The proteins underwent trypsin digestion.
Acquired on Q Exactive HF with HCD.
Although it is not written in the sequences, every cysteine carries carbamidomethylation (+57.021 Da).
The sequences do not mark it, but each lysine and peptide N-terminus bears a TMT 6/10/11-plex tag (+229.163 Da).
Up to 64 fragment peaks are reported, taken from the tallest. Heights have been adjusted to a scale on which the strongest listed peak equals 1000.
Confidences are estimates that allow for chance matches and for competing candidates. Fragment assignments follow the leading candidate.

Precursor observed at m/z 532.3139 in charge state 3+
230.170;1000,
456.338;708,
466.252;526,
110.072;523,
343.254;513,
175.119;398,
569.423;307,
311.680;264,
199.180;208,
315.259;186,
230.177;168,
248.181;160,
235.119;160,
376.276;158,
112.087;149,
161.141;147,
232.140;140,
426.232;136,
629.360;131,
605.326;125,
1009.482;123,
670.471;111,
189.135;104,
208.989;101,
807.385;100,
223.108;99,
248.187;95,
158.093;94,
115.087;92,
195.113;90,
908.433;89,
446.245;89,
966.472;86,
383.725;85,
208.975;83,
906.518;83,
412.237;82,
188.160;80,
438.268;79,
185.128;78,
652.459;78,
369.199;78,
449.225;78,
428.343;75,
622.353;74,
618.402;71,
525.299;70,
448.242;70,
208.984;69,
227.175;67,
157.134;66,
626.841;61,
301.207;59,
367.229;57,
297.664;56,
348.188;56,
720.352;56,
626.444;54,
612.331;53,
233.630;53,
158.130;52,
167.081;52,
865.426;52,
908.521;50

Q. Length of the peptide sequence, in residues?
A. Number of residues: 12.

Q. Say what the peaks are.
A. 110.072 = immonium H; 112.087 = immonium R-NH3; 158.093 = y1-NH3; 175.119 = y1; 199.180 = int. LI-CO; 227.175 = int. LI; 230.170 = cleaved tag; 232.140 = y2; 233.630 = y4++; 235.119 = int. PH; 311.680 = y5++; 315.259 = a1; 343.254 = b1; 369.199 = y3; 428.343 = a2; 448.242 = y4-H2O; 449.225 = y4-NH3; 456.338 = b2; 466.252 = y4; 569.423 = b3; 605.326 = y5-NH3; 622.353 = y5; 626.841 = y11++; 652.459 = b4-H2O; 670.471 = b4; 720.352 = y6-NH3; 807.385 = y7-NH3; 908.433 = y8-NH3; 1009.482 = y9-NH3

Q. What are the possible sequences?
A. ILITTSDRPHGR (confidence 99%)

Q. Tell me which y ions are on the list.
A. y1, y2, y3, y4, y5 and y11.

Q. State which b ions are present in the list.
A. b1, b2, b3 and b4.

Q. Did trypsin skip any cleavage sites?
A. It has none.

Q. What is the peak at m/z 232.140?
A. The ion y2 gives the peak at m/z 232.140; it corresponds to the last 2 residues (GR), charge 1+.